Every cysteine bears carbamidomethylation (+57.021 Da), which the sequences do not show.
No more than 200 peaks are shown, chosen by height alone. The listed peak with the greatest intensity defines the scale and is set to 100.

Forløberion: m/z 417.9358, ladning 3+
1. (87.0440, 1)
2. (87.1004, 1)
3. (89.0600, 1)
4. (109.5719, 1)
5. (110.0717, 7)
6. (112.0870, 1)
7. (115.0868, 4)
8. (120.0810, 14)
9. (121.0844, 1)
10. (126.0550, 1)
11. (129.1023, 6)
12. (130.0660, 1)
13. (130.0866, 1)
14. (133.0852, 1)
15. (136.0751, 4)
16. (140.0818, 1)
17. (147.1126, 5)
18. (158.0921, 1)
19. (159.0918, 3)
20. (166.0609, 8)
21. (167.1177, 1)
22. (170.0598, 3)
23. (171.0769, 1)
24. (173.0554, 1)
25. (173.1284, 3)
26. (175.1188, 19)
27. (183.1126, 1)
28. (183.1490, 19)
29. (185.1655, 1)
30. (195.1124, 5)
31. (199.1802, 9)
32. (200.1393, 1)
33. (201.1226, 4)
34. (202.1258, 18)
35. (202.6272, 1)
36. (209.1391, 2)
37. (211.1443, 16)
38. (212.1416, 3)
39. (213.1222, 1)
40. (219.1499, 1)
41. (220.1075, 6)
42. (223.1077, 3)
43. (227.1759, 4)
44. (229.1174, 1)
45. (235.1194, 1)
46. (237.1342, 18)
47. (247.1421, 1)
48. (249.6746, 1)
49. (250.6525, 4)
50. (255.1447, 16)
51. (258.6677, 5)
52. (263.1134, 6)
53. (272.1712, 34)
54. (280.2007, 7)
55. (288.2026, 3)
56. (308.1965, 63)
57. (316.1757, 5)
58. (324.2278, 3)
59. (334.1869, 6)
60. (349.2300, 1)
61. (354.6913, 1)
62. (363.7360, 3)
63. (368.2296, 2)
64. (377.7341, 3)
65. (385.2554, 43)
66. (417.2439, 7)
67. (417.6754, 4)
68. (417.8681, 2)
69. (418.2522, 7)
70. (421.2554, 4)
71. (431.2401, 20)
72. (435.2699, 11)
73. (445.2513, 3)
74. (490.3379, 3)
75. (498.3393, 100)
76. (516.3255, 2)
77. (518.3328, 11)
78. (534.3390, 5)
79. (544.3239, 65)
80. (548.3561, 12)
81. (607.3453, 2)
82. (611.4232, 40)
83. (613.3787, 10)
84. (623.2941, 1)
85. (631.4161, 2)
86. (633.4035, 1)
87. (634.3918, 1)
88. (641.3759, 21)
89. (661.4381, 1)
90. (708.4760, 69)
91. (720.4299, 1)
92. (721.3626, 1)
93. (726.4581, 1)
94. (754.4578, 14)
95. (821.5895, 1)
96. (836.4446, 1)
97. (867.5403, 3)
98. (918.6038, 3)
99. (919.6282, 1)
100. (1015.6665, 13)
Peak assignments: 175.1188 is y1; 272.1712 is y2; 385.2554 is y3; 498.3393 is y4; 249.6746 is y4^2; 611.4232 is y5; 708.4760 is y6; 918.6038 is y8; 1015.6665 is y9; 237.1342 is b2; 334.1869 is b3; 431.2401 is b4; 544.3239 is b5; 641.3759 is b6; 754.4578 is b7; 377.7341 is b7^2; 867.5403 is b8; 158.0921 is y1-17; 255.1447 is y2-17; 368.2296 is y3-17; 316.1757 is b3-18; 209.1391 is a2; 516.3255 is a5; 613.3787 is a6; 167.1177 is int PP-28; 183.1490 is int PL-28; 195.1124 is int PP; 199.1802 is int LI-28; 211.1443 is int PL; 227.1759 is int LI; 235.1194 is int HP; 308.1965 is int PPL; 324.2278 is int LPL; 518.3328 is int PPLPL; 631.4161 is int PPLPLI; 110.0717 is imm. H; 112.0870 is imm. R-17
Matches:
* VHPPLPLILPR (high, 99%)
Modifications: none; Formula: C61H102N16O12; Theoretical neutral mass: 1250.7863 Da; Error: -0.6 ppm; Matched intensity: 76%; Bond coverage: 9 of 10; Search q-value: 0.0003; Neutral mass: 1250.786 Da

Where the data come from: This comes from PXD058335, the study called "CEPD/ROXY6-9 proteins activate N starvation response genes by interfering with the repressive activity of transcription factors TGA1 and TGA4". Species sampled: Arabidopsis thaliana. Experimental condition: strain: Col-0; material: root; treatment: biotin 150 µM, 1 h; extract: streptavidin pull-down of biotinylated proteins. Digest: trypsin. Data were collected on Q Exactive HF. Peaks come from MaxQuant's processed lists, in which most multiply charged fragments are given as 1+.